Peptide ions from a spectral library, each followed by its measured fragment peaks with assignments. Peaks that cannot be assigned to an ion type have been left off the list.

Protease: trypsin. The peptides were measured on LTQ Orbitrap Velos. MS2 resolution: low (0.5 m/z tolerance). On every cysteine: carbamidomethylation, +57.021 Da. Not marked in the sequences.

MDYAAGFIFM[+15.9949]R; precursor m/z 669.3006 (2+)
410.2 = 18 <b3>
469.3 = 38 <y3>
481.2 = 15 <b4>
552.2 = 35 <b5>
582.4 = 38 <y4>
583.5 = 18 <y4 13C>
609.3 = 18 <b6>
729.4 = 24 <y5>
730.4 = 11 <y5 13C>
756.3 = 21 <b7>
757.3 = 10 <b7 13C>
786.4 = 100 <y6>
787.5 = 34 <y6 13C>
857.4 = 54 <y7>
858.4 = 24 <y7 13C>
869.4 = 23 <b8>
870.5 = 16 <b8 13C>
928.5 = 22 <y8>
929.5 = 11 <y8 13C>
P(correct): 99%

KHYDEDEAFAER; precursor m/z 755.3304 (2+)
411.1 = 2 <b3-18>
544.3 = 4 <b4>
593.3 = 5 <y5>
594.4 = 2 <y5 13C>
673.4 = 2 <b5>
691.5 = 100 <y11^2>
722.4 = 9 <y6>
723.4 = 5 <y6 13C>
746.5 = 10 <precursor-18^2>
788.3 = 4 <b6>
789.3 = 2 <b6 13C>
837.3 = 3 <y7>
838.3 = 1 <y7 13C>
966.4 = 9 <y8>
967.4 = 3 <y8 13C>
1081.4 = 10 <y9>
1082.4 = 6 <y9 13C>
1244.5 = 18 <y10>
1245.5 = 13 <y10 13C>
1335.5 = 2 <b11>
P(correct): 99%

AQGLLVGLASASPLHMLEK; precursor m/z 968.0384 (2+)
483.2 = 8 <b5>
520.3 = 8 <y4>
582.4 = 14 <b6>
657.2 = 14 <y5>
724.3 = 8 <a8>
734.4 = 8 <b8-18>
735.4 = 10 <b8-17>
752.4 = 14 <b8>
783.5 = 17 <y15^2>
805.4 = 10 <b9-18>
823.4 = 19 <b9>
840.2 = 8 <y16^2>
867.4 = 65 <y7>
868.5 = 43 <y7 13C>
892.5 = 13 <b10-18>
910.5 = 15 <b10>
911.5 = 8 <b10 13C>
932.7 = 12 <y18^2>
954.4 = 62 <y8>
955.4 = 34 <y8 13C>
1025.5 = 39 <y9>
1026.5 = 20 <y9 13C>
1050.5 = 9 <b12-18>
1068.6 = 9 <b12>
1112.5 = 81 <y10>
1113.5 = 43 <y10 13C>
1183.5 = 76 <y11>
1184.5 = 42 <y11 13C>
1296.6 = 17 <y12>
1297.7 = 12 <y12 13C>
1335.6 = 10 <y13-18>
1353.6 = 100 <y13>
1354.6 = 69 <y13 13C>
1415.8 = 10 <b15>
1452.7 = 33 <y14>
1453.7 = 24 <y14 13C>
1546.7 = 9 <b16>
1565.8 = 8 <y15>
P(correct): 99%

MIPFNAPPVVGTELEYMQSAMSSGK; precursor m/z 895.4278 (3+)
378.2 = 56 <y4>
509.2 = 45 <y5>
580.2 = 34 <y6>
667.2 = 100 <y7>
668.3 = 46 <y7 13C>
674.3 = 73 <b6>
795.3 = 57 <y8>
859.4 = 43 <y16^2>
926.3 = 54 <y9>
945.7 = 34 <b17^2>
957.6 = 44 <y18^2>
967.6 = 44 <b9>
1088.6 = 38 <b20^2>
1089.4 = 50 <y10>
1090.4 = 33 <y10 13C>
1197.7 = 32 <b22^2>
1220.7 = 55 <y23^2>
P(correct): 99%